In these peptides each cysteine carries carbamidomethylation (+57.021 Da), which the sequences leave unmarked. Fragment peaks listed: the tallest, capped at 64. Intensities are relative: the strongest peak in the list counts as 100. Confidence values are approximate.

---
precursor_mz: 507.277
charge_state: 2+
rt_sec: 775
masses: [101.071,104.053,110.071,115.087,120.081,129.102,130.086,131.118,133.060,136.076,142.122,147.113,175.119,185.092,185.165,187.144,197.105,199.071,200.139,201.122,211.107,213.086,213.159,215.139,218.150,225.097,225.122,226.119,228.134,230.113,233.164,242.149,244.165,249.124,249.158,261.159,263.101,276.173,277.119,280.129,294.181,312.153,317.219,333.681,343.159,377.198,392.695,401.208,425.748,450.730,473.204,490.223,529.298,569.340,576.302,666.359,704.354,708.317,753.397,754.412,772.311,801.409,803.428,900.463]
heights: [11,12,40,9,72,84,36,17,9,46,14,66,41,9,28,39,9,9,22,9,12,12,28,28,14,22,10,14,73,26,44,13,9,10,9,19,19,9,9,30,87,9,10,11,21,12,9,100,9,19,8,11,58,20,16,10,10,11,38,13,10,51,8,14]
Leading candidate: IFSHPDVAK
ID confidence: 0.99
PTMs: none
Molecular formula: C47H72N12O13
Share of listed intensity explained: 38%
Order not fixed by the main ion series: P5-D6
Matched peaks: 147.113 [y1], 218.150 [y2], 317.219 [y3], 529.298 [y5], 666.359 [y6], 333.681 [y6^2], 753.397 [y7], 377.198 [y7^2], 900.463 [y8], 450.730 [y8^2], 261.159 [b2], 129.102 [y1-H2O], 130.086 [y1-NH3], 200.139 [y2-H2O], 201.122 [y2-NH3], 233.164 [a2], 312.153 [internal PDV], 110.071 [H immonium], 120.081 [F immonium]

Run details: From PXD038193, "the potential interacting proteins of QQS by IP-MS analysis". In terms of species, the sample is from Arabidopsis thaliana. Sample details: material: anthers; time: flower stage 12-15; genotype: QQS overexpression (35S:QQS-Flag); extract: anti-FLAG immunoprecipitation. Protein cleavage by trypsin. The fragmentation method was HCD, and the measurements were made on LTQ.